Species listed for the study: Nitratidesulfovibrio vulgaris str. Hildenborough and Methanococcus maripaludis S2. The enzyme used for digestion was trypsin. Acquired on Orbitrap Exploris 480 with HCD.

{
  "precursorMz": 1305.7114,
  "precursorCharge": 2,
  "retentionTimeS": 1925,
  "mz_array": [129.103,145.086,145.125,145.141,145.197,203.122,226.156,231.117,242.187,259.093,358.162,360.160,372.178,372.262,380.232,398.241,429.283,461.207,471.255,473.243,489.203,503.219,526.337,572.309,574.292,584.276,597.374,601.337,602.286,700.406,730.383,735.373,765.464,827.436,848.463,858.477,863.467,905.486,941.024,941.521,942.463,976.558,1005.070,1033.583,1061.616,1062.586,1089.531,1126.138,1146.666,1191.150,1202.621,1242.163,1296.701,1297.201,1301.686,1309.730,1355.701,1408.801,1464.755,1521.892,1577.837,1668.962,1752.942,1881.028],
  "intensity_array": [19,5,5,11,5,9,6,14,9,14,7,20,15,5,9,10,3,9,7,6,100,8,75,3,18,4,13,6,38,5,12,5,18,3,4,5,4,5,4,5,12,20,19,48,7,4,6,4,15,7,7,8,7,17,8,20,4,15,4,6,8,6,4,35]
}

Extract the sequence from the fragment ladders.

The precursor is at m/z 1305.7114, its charge is 2+, and its neutral mass is 2609.408 Da.

y ions: C-terminus first, starting mass water plus a proton (19.018):
y 372.262: +353.244 = a gap (residues unknown)
y 429.283: +57.021 = G
y 526.337: +97.054 = P
y 597.374: +71.037 = A
y 765.464: +168.090 = a gap (could be A + P, in either order)
y 976.558: +211.094 = a gap (could be N + P, in either order)
y 1033.583: +57.025 = G
y 1146.666: +113.083 = L/I
y 1309.730: +163.064 = Y
y 1408.801: +99.071 = V
y 1521.892: +113.091 = L/I
y 1668.962: +147.070 = F
y 1881.028: +212.066 = a gap (could be D + P, in either order)
Delta (MH+ - last y): 729.39 = a gap (residues unknown)

Starting from a proton (1.007), the b series reads from the N-terminus:
b2 231.117: +230.110 = a gap (could be E + T, or M + V, in either order)
b3 360.160: +129.043 = E
b4 489.203: +129.043 = E
b5 602.286: +113.083 = L/I
b6 730.383: +128.097 = K
b7 827.436: +97.053 = P
b8 942.463: +115.027 = D
b9 1089.531: +147.068 = F
b10 1202.621: +113.090 = L/I
b11 1301.686: +99.065 = V
b12 1464.755: +163.069 = Y
b13 1577.837: +113.082 = L/I

The steps fix <230.110>EELKPDFLVYLG<211.094><168.090>APG<353.244>, where a mass stands for residues that they leave open. L = Leu or Ile.

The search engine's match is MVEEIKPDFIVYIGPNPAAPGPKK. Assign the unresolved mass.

MV accounts for the 230.110 gap (calc. 230.109).
PN accounts for the 211.094 gap (calc. 211.096).
PA accounts for the 168.090 gap (calc. 168.090).
PKK accounts for the 353.244 gap (calc. 353.243).
The peptide's calculated mass is 2609.393 Da.

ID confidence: confident
Fragment annotation: y1-H2O 129.103; a2 203.122; int KP 226.156; b2 231.117; int IK 242.187; int EE 259.093; int VEE 358.162; b3 360.160; int EEI 372.178; y3 372.262; int PGPK 380.232; y4 429.283; a4 461.207; int PDFI 473.243; b4 489.203; y5 526.337; int PDFIV 572.309; a5 574.292; b5-H2O 584.276; y6 597.374; b5 602.286; b6 730.383; int PDFIVY 735.373; y8 765.464; b7 827.436; y18²⁺ 941.024; y18²⁺ 13C 941.521; b8 942.463; y10 976.558; y19²⁺ 1005.070; y11 1033.583; y20²⁺ 1061.616; b9 1089.531; y21²⁺ 1126.138; y12 1146.666; b10 1202.621; prec-H2O²⁺ 1296.701; prec-NH3²⁺ 1297.201; b11 1301.686; y13 1309.730; y14 1408.801; b12 1464.755; y15 1521.892; b13 1577.837; y16 1668.962; y18 1881.028